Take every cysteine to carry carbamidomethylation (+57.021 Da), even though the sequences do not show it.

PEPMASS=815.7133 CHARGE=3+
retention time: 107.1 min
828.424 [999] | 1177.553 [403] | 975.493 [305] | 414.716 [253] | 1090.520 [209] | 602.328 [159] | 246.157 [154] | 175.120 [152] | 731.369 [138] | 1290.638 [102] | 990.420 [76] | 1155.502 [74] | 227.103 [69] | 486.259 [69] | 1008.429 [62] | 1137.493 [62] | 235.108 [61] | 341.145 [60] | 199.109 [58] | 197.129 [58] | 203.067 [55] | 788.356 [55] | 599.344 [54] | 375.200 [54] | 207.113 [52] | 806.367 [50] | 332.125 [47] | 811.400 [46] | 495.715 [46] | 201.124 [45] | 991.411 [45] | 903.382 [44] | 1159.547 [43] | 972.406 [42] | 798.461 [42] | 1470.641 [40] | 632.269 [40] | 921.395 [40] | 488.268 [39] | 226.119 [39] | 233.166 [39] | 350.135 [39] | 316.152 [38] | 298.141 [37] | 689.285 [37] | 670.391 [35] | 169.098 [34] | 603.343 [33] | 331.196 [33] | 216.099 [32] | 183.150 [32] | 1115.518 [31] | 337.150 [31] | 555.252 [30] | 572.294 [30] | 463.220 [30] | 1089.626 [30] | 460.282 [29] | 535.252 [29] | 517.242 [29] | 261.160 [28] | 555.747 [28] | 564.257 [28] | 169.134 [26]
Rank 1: ENKYDGVDSFLSDFPENLEAR, probability 99%
Molecular formula: C107H157N27O39 | Theoretical neutral mass: 2444.1132 Da | Error: +2.0 ppm | Intensity explained: 85% | Backbone bonds with an ion: 14 of 20
Annotation: 175.12 is y1; 199.11 is PE-CO internal; 201.12 is LS internal; 203.07 is DS internal; 207.11 is SF-CO internal; 216.10 is a2; 227.10 is PE internal; 233.17 is FL-CO internal; 235.11 is SF internal; 246.16 is y2; 261.16 is FL internal; 298.14 is LSD-H2O internal; 316.15 is LSD internal; 332.13 is DSF-H2O internal; 341.15 is PEN internal; 350.14 is DSF internal; 375.20 is y3; 414.72 is y7++; 463.22 is DSFL internal; 495.72 is b9-H2O++; 517.24 is b4-H2O; 535.25 is b4; 602.33 is y5; 632.27 is b5-H2O; 689.29 is b6-H2O; 731.37 is y6; 788.36 is b7-H2O; 806.37 is b7; 811.40 is y7-NH3; 828.42 is y7; 903.38 is b8-H2O; 921.40 is b8; 975.49 is y8; 990.42 is b9-H2O; 991.41 is b9-NH3; 1008.43 is b9; 1090.52 is y9; 1137.49 is b10-H2O; 1155.50 is b10; 1159.55 is y10-H2O; 1177.55 is y10; 1290.64 is y11; 1470.64 is b13

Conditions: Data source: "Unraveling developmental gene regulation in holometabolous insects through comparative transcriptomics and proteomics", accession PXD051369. The sample analysed here came from Bombyx mori. Sample details: material: whole animal; time: pupa, day 3 post-pupation; stage: pupa. Enzyme: trypsin. Spectra were acquired by HCD fragmentation; the instrument was Orbitrap Exploris 480.